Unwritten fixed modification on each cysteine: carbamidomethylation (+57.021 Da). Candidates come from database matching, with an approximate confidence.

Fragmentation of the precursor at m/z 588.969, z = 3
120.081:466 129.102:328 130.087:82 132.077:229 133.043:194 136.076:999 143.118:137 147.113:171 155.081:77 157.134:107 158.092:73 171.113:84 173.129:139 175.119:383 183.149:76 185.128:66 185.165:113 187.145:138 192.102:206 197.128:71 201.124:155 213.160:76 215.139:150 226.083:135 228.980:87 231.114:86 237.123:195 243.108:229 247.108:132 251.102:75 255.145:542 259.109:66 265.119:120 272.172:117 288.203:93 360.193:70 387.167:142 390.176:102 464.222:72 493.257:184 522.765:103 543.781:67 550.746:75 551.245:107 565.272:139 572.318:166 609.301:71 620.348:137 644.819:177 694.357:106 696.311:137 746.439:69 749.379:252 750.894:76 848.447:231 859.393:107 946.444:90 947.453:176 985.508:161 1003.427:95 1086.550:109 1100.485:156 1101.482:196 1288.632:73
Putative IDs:
- YTLVAMTHVETSTGVR, probability 99%
Mods: none; Bond coverage: 9 of 15; Residues the ladder does not order: Y1-T2, E10-V15
Fragment matches:
120.081 466 ?
129.102 328 ?
130.087 82 ?
132.077 229 ?
133.043 194 ?
136.076 999 imm. Y
143.118 137 ?
147.113 171 ?
155.081 77 ?
157.134 107 ?
158.092 73 y1-NH3
171.113 84 ?
173.129 139 ?
175.119 383 y1
183.149 76 ?
185.128 66 ?
185.165 113 ?
187.145 138 ?
192.102 206 ?
197.128 71 ?
201.124 155 ?
213.160 76 ?
215.139 150 ?
226.083 135 ?
228.980 87 ?
231.114 86 ?
237.123 195 a2
243.108 229 ?
247.108 132 b2-H2O
251.102 75 ?
255.145 542 ?
259.109 66 ?
265.119 120 b2
272.172 117 ?
288.203 93 ?
360.193 70 b3-H2O
387.167 142 ?
390.176 102 ?
464.222 72 ?
493.257 184 y9++
522.765 103 ?
543.781 67 y10++
550.746 75 ?
551.245 107 ?
565.272 139 ?
572.318 166 ?
609.301 71 y11++
620.348 137 ?
644.819 177 y12++
694.357 106 y13++
696.311 137 ?
746.439 69 ?
749.379 252 y7
750.894 76 y14++
848.447 231 y8
859.393 107 ?
946.444 90 ?
947.453 176 ?
985.508 161 y9
1003.427 95 ?
1086.550 109 y10
1100.485 156 ?
1101.482 196 ?
1288.632 73 y12

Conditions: The sample: organism: Metallosphaera javensis; material: whole cells; treatment: none (host monoculture). Enzyme used for proteolysis: trypsin. Acquisition details: instrument Orbitrap Exploris 480, fragmentation HCD.